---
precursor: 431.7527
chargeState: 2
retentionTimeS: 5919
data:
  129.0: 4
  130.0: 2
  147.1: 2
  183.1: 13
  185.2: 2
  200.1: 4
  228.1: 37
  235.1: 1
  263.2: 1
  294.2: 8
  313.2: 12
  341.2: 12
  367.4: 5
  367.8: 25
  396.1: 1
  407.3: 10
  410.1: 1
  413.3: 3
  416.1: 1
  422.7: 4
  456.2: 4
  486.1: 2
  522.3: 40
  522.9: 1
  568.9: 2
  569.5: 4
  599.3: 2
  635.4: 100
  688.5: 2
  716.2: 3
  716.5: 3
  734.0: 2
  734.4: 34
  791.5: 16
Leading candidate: AGVLDLFK, 99%
Matched intensity: 87%; From protein: EF-hand domain-containing protein (AB1Y20_016585, A0AB34IBS7); Position in protein: 779-786; Species: Prymnesium parvum; Residues the ladder does not order: none
Peak annotations: 129.0: b2; 147.1: y1; 200.1: a3; 228.1: b3; 294.2: y2; 313.2: a4; 341.2: b4; 367.8: y6(2+); 407.3: y3; 422.7: p-H2O(2+); 456.2: b5; 522.3: y4; 569.5: b6; 635.4: y5; 734.4: y6; 791.5: y7

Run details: Derived from Prymnesium parvum. Proteins were subjected to digestion with trypsin. The fragmentation method was CID, and the measurements were made on Orbitrap Fusion. MS2 resolution: low (0.5 m/z tolerance).